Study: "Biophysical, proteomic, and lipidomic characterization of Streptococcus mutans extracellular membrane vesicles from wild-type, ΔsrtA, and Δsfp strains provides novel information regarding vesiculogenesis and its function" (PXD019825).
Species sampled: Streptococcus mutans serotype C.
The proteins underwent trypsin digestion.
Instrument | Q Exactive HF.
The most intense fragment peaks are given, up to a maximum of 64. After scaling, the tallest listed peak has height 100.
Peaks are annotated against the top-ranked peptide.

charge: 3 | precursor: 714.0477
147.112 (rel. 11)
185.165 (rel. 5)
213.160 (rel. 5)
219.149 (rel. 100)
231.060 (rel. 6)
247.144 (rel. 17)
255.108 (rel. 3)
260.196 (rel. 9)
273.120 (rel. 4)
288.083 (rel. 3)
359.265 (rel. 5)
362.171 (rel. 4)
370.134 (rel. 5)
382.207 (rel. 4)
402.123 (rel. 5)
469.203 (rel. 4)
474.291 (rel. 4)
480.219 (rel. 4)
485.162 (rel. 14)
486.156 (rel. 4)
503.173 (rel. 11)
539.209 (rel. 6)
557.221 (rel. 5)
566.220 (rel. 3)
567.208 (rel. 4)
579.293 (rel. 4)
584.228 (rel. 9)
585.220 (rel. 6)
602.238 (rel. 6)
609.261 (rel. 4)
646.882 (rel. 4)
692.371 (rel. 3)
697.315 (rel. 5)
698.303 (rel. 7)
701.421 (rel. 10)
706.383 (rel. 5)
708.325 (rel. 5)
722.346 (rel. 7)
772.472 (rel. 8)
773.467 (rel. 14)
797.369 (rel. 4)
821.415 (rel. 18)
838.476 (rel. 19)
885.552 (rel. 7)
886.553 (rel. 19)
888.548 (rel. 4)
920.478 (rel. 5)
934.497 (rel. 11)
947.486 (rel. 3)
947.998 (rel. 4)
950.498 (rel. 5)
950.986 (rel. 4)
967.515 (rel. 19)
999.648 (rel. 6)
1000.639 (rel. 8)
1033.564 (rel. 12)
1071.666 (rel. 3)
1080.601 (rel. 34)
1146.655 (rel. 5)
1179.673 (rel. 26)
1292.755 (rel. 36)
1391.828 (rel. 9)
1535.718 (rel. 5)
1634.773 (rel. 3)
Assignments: y1 +K at 147.11, y2 +I at 260.20, y3 +V at 359.27, y4 +D at 474.29, y6 +NL at 701.42, y7 +H at 838.48, y8 +E at 967.52, y9 +I at 1080.60, y10 +V at 1179.67, y11 +L at 1292.76, y11 2+ at 646.88, y12 +V at 1391.83, b2 +FV at 247.14, b3 +D at 362.17, y8-NH3 at 950.50, a2 at 219.15, internal-VL-CO at 185.17, internal-VL at 213.16, internal-DD at 231.06, internal-GNT-H2O at 255.11, internal-GNT at 273.12, internal-DDG at 288.08, internal-DDGN at 402.12, internal-HNLD at 480.22
Rank 1: FVDDGNTVLVIEHNLDVIK [0.99]
Precursor mass error: +0.0 ppm | Species: Streptococcus mutans | Measured neutral mass: 2139.121 Da | Residues whose order the peaks leave open: F1-V2, D4-T7, N14-L15